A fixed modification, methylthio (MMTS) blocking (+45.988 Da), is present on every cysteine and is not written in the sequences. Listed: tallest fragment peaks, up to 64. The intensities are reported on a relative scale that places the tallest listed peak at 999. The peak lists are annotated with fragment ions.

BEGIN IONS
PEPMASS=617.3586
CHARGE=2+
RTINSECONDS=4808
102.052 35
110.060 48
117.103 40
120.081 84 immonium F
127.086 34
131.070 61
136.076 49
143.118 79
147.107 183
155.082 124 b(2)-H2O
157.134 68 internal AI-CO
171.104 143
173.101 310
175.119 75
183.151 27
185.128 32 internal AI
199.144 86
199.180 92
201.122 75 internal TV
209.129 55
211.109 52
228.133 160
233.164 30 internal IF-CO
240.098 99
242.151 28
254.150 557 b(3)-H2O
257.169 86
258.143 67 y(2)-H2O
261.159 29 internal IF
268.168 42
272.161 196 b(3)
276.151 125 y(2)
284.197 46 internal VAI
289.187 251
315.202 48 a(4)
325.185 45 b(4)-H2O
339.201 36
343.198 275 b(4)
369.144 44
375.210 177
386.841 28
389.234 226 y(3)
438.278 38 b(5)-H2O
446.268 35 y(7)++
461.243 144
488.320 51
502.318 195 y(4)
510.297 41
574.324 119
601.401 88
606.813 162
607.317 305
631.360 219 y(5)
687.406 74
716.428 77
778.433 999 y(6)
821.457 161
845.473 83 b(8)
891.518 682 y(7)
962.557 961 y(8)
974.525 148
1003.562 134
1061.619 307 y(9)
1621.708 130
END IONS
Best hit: ATVAIFEILEK
Chance of being right: 99%
Other possibilities: n/a
Molecular formula: C58H96N12O17
Monoisotopic mass: 1232.7016 Da
Bond coverage: 8 of 10
Neutral mass: 1232.703 Da
Residues the ladder does not order: A1-T2, E10-K11

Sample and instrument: Sample source (organism): Acipenser baerii. Protease for the digest: trypsin. The instrument was Orbitrap Exploris 480.